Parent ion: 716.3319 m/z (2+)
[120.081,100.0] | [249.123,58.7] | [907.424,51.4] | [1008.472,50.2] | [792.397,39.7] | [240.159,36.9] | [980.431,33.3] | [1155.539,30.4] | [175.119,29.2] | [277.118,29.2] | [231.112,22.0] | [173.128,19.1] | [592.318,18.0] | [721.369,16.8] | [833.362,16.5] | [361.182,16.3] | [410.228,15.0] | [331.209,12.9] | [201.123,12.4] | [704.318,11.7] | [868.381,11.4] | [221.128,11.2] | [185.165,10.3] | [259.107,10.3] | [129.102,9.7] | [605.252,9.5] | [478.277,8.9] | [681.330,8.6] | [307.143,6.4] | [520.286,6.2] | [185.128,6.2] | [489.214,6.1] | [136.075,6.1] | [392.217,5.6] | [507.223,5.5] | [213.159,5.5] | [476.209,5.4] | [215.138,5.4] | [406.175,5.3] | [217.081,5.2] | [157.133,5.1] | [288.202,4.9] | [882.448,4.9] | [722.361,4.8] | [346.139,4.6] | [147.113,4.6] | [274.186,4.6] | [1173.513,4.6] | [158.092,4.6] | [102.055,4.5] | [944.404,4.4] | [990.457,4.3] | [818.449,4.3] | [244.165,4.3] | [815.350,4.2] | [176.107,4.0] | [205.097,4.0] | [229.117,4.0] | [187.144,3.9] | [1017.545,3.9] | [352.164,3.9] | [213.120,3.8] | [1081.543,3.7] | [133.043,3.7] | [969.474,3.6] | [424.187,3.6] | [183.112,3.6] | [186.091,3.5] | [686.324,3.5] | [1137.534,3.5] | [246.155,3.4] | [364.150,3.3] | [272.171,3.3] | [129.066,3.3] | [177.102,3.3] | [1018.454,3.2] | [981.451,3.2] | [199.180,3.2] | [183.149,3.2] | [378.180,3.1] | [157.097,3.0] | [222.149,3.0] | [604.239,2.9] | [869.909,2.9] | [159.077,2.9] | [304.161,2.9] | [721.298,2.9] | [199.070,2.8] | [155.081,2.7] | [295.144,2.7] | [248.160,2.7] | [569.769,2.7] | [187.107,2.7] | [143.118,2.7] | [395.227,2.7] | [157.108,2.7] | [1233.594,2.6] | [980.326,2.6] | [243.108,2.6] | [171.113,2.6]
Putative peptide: EFFTDAENFGVR (confident)
PTMs: none; Formula: C65H90N16O21; Precursor mass error: +1.8 ppm; Bonds covered: 10 of 11; Source protein: Phospholipid scramblase (PLSCR2, A0A2B4SZE9); Neutral mass: 1430.649 Da; Residues the ladder does not order: E1-F2
Fragment matches: 102.055 -> a1, 120.081 -> F immonium, 129.102 -> GV-CO internal, 157.097 -> GV internal, 157.108 -> y1-H2O, 158.092 -> y1-NH3, 175.119 -> y1, 177.102 -> FG-CO internal, 199.070 -> TD-H2O internal, 205.097 -> FG internal, 217.081 -> TD internal, 249.123 -> a2, 259.107 -> b2-H2O, 274.186 -> y2, 277.118 -> b2, 295.144 -> FF internal, 331.209 -> y3, 346.139 -> FTD-H2O internal, 361.182 -> y6++, 364.150 -> FTD internal, 406.175 -> b3-H2O, 424.187 -> b3, 478.277 -> y4, 507.223 -> b4-H2O, 592.318 -> y5, 792.397 -> y7, 907.424 -> y8, 990.457 -> y9-H2O, 1008.472 -> y9, 1137.534 -> y10-H2O, 1155.539 -> y10

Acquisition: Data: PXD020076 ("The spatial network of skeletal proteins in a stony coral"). The sample was prepared from Stylophora pistillata. Conditions of this sample: material: skeleton (cleaned skeletal powder); treatment: BS3 cross-linking; extract: EDTA-insoluble skeletal organic matrix. The proteins underwent trypsin digestion. The experiment used Q Exactive HF as its mass spectrometer.